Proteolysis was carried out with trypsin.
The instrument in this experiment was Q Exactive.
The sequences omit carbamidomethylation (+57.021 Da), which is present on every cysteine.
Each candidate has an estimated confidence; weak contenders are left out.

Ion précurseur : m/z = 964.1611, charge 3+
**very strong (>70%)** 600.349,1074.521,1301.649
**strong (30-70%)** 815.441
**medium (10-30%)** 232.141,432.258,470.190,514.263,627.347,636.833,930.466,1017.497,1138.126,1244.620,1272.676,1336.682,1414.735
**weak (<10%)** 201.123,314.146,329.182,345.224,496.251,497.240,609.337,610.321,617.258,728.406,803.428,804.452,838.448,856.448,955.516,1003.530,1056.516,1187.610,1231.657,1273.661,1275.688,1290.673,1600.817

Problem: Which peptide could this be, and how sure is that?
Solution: TVQNAIGTAVYTAWLGGLGSDSQPASLGR, firm

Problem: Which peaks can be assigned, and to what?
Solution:
* 201.123 = b2
* 232.141 = y2
* 314.146 = int. QNA
* 329.182 = b3
* 345.224 = y3
* 432.258 = y4
* 496.251 = b5-H2O
* 497.240 = b5-NH3
* 514.263 = b5
* 600.349 = y6
* 609.337 = b6-H2O
* 610.321 = b6-NH3
* 627.347 = b6
* 728.406 = y7
* 815.441 = y8
* 838.448 = b9-H2O
* 856.448 = b9
* 930.466 = y9
* 955.516 = b10
* 1017.497 = y10
* 1056.516 = y11-H2O
* 1074.521 = y11
* 1187.610 = y12
* 1244.620 = y13
* 1290.673 = b13
* 1301.649 = y14
* 1336.682 = y27-H2O 2+
* 1414.735 = y15
* 1600.817 = y16